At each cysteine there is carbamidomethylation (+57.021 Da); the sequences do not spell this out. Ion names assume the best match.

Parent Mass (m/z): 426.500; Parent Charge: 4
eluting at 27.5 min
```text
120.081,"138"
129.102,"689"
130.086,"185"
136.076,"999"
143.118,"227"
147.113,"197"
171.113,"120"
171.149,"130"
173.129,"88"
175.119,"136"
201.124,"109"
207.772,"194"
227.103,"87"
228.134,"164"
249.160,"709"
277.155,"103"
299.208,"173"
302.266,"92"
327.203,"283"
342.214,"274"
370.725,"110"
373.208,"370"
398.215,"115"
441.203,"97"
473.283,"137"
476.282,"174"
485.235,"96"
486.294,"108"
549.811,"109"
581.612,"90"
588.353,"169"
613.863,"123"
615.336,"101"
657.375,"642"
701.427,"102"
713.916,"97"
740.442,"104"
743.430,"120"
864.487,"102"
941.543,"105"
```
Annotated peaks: y1-H2O = 129.102 | y1-NH3 = 130.086 | immonium Y = 136.076 | y1 = 147.113 | internal LS-CO = 173.129 | internal LS = 201.124 | internal PE = 227.103 | a2 = 249.160 | b2 = 277.155 | y3 = 373.208 | y12^3+ = 476.282 | y4 = 486.294 | y9^2+ = 549.811 | y10^2+ = 613.863 | y5 = 615.336 | y11^2+ = 657.375 | y12^2+ = 713.916 | y6 = 743.430
Possible sequences:
- LYLSKNQLKELPEK, probability 99%
Modifications: none | Elemental formula: C78H131N19O23 | Calculated monoisotopic mass: 1701.9665 Da | Intensity explained: 61% | Source protein: Decorin (DCN, P07585) | Protein positions: 134-147 | Precursor neutral mass: 1701.971 Da

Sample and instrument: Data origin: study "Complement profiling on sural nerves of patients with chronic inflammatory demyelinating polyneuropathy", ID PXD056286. Organism(s): Homo sapiens. Conditions of this sample: material: sural nerve. Protease for the digest: trypsin. The peptide ions were fragmented by HCD; the mass spectrometer was Q Exactive HF.